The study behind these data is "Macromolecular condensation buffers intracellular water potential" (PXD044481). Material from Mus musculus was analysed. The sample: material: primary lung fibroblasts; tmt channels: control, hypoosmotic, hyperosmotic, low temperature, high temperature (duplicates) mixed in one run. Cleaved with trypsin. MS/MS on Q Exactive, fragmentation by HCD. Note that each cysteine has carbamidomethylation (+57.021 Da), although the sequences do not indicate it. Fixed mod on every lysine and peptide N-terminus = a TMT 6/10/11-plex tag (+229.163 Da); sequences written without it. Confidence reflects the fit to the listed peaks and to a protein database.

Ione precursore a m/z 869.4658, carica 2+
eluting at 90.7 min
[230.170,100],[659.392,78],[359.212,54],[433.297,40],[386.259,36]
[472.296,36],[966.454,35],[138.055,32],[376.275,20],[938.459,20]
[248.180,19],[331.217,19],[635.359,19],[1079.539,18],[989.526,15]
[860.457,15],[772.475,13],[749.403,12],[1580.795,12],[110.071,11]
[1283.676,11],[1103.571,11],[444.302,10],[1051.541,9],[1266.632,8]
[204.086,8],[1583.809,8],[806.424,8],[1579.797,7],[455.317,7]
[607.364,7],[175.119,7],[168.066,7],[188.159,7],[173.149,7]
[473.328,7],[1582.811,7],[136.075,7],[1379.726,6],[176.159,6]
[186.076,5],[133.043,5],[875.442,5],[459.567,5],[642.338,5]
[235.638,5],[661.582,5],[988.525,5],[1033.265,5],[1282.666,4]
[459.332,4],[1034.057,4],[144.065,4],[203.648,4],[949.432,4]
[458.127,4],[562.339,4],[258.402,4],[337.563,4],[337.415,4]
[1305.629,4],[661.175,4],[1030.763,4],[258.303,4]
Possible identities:
1. ELYNGCLPEGK | 99%
Modifications: only the fixed ones | Theoretical neutral mass: 1736.9173 Da | Mass error: -0.1 ppm | Explained intensity: 67% | Backbone bonds with an ion: 10 of 10 | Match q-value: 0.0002 | Protein: Protein RRP5 homolog (Pdcd11, Q6NS46)
Peak assignments: C(cam) immonium at 133.043, Y immonium at 136.075, tag ion at 230.170, a_1 at 331.217, b_1 at 359.212, y_1 at 376.275, y_2 at 433.297, a_2 at 444.302, b_2 at 472.296, y_3 at 562.339, a_3 at 607.364, b_3 at 635.359, y_4 at 659.392, b_4 at 749.403, y_5 at 772.475, b_5 at 806.424, precursor-H2O^2 at 860.457, a_6 at 938.459, b_6-NH3 at 949.432, b_6 at 966.454, y_7 at 989.526, a_7 at 1051.541, b_7 at 1079.539, y_8 at 1103.571, y_9 at 1266.632, b_9 at 1305.629, y_10 at 1379.726